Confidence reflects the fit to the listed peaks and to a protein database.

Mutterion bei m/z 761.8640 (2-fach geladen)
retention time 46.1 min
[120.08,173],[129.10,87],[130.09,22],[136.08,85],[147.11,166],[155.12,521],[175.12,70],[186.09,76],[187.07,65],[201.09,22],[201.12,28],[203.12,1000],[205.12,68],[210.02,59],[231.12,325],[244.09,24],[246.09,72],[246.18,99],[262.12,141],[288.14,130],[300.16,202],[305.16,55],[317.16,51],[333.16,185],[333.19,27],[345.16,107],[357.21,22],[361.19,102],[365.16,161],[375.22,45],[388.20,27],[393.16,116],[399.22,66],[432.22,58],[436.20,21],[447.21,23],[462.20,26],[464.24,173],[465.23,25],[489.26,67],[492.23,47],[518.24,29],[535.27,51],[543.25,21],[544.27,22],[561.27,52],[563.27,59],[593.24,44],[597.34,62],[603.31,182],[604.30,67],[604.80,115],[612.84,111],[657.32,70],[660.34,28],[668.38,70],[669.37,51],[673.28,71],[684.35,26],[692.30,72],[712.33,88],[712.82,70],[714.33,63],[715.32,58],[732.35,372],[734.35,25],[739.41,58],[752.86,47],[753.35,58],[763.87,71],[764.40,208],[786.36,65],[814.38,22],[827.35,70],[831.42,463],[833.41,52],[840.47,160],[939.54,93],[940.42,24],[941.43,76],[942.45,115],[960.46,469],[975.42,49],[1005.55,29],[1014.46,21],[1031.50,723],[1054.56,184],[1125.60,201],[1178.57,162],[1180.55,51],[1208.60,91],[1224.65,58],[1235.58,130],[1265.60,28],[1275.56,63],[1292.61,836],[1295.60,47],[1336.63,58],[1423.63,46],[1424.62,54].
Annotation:
- y1+, 147.11
- y2+, 246.18
- y3+, 375.22
- y4+, 489.26
- y5+, 603.31
- y6+, 732.35
- y7+, 831.42
- y8+, 960.46
- y9+, 1031.50
- y10+, 1178.57
- y11+, 1235.58
- y12+, 1292.61
- y13++, 712.33
- b2+, 231.12
- b3+, 288.14
- b4+, 345.16
- b5+, 492.23
- b6+, 563.27
- b7+, 692.30
- y1-H2O+, 129.10
- y1-NH3+, 130.09
- y3-H2O+, 357.21
- y8-H2O+, 942.45
- a2+, 203.12
- a4+, 317.16
- a6+, 535.27
- prec-H2O++, 752.86
- prec-NH3++, 753.35
- int. AE, 201.09
- int. EN, 244.09
- int. MGG, 246.09
- int. GGF, 262.12
- int. AEV, 300.16
- int. GGFA, 333.16
- int. MGGF, 393.16
- imm F, 120.08
Putative IDs:
  VMGGFAEVENNEVK, probability 0.99
Modified residues: none
Formula: C65H103N17O23S
Error: +0.1 ppm
Backbone bonds with an ion: 13 of 13
From protein: ATP synthase epsilon chain (atpC, P26533)
Position in protein: 62-75
Organism: Synechocystis sp.
Cleavage: one end was not made by the enzyme
Order not shown by the fragments: none

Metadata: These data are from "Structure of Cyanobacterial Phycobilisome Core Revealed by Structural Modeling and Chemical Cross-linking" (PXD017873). The analysed material came from Synechocystis sp. PCC 6803 substr. GT-S. Sample conditions: treatment: BS3 chemical cross-linking. The digesting enzyme was trypsin. Measurements were performed with Q Exactive HF as the instrument.